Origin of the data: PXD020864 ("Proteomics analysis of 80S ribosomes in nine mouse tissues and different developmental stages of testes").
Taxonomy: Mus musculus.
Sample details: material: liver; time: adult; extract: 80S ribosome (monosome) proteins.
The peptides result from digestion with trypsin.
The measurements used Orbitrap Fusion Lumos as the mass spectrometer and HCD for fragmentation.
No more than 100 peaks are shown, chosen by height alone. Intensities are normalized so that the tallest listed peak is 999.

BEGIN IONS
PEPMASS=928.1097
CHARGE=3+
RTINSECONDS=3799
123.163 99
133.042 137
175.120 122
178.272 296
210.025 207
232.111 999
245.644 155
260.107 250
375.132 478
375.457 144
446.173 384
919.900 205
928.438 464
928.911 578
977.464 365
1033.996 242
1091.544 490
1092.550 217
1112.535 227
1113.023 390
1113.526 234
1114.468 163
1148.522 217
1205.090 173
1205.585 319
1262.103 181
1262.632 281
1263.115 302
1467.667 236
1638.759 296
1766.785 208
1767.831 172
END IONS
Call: C[Carbamidomethyl]VDALSAISVQTATC[Carbamidomethyl]NPEAESQKFR
Confidence in the match: 0.90
Other possibilities: none
Mass error: +0.4 ppm
Matched intensity: 51%
Cleavages seen: 9 of 24
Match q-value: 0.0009
Species: Mus musculus
Order not shown by the fragments: C1-V2, S6-V10, T12-C15, P17-F24
Assignments: 232.111 a2; 1091.544 y9; 375.132 b3; 446.173 b4; 977.464 y8-17; 1205.585 y10; 1638.759 y14; 260.107 b2; 1112.535 y20^2; 1092.550 y9 13C; 1766.785 y15; 1262.103 y23^2; 133.042 a1; 175.120 y1